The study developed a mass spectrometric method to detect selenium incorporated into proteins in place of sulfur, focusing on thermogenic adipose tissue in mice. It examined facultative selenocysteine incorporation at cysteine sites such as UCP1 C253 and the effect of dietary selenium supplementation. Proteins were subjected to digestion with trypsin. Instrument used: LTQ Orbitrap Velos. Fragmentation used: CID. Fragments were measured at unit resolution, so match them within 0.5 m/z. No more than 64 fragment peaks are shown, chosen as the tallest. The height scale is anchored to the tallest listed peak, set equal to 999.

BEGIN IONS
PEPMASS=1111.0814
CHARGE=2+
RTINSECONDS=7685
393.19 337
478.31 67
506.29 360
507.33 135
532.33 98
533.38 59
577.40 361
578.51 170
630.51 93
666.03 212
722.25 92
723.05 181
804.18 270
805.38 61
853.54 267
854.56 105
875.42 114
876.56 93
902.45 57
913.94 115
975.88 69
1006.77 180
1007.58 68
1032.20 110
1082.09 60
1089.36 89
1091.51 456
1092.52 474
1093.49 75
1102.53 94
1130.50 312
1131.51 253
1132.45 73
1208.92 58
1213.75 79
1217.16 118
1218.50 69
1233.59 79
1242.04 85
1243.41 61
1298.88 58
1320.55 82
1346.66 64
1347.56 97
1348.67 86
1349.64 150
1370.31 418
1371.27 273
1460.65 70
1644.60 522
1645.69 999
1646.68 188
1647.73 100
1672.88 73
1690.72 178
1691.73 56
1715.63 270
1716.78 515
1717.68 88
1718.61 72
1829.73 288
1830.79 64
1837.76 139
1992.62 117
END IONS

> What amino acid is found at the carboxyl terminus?
Arginine (R).

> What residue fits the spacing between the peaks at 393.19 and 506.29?
A difference of 113.10 is observed; it matches leucine or isoleucine (L/I), residue mass 113.08.

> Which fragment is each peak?
532.33 is y4, 875.42 is y7, 1091.51 is y9, 1644.60 is y13, 1715.63 is y14, 393.19 is b1, 506.29 is b2, 577.40 is b3, 902.45 is b5, 1130.50 is b7, 1346.66 is b9, 478.31 is a2, 507.33 is b2 iso1, 578.51 is b3 iso1, 1131.51 is b7 iso1

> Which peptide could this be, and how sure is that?
(tmt)-YIAPC(nem)LDSELTEFPLR
Confidence: confident